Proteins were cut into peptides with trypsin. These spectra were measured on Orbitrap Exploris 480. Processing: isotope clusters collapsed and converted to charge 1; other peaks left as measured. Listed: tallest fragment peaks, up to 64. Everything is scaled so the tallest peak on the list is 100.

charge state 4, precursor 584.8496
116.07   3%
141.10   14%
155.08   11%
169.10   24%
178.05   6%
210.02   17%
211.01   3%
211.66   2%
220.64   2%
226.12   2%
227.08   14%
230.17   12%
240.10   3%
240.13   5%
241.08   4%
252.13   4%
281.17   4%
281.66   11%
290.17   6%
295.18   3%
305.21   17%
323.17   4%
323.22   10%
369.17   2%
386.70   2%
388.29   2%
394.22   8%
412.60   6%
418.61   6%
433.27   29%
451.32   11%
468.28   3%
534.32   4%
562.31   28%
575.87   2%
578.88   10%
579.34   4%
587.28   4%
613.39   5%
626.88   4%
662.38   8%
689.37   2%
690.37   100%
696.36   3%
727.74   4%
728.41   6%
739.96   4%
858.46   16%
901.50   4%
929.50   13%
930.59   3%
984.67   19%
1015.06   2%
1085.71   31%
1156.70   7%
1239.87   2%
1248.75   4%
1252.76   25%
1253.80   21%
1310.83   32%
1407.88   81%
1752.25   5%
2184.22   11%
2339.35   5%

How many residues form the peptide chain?
14 residues long.

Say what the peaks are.
- 451.32: y1 +K(tmtpro)
- 984.67: y3 +TK(tmtpro)
- 1085.71: y4 +T
- 578.88: y5²⁺ +A
- 1253.80: y6 +P
- 418.61: y6³⁺
- 1310.83: y7 +G
- 1407.88: y8 +P
- 739.96: y9²⁺ +A
- 433.27: b1 +(tmtpro)-Q
- 562.31: b2 +E
- 690.37: b3 +Q
- 858.46: b5 +PA
- 929.50: b6 +A
- 534.32: a2
- 662.38: a3
- 901.50: a6
- 141.10: PA-CO internal
- 155.08: PG internal
- 169.10: PA internal
- 226.12: QP internal
- 240.13: PAA internal
- 252.13: PGP internal
- 323.17: APGP internal
- 305.21: intact tag

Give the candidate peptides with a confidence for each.
(tmtpro)-QEQPAAPGPATTK(tmtpro)K(tmtpro), 99%

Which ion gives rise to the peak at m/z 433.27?
For m/z 433.27, the assignment is b1: the first residue (Q), charge 1+.

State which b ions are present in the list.
b1, b2, b3, b5 and b6.

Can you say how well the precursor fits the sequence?
Theory gives m/z 584.8493; the error is then +0.5 ppm.

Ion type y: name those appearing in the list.
y1, y3, y4, y5, y6, y7, y8 and y9.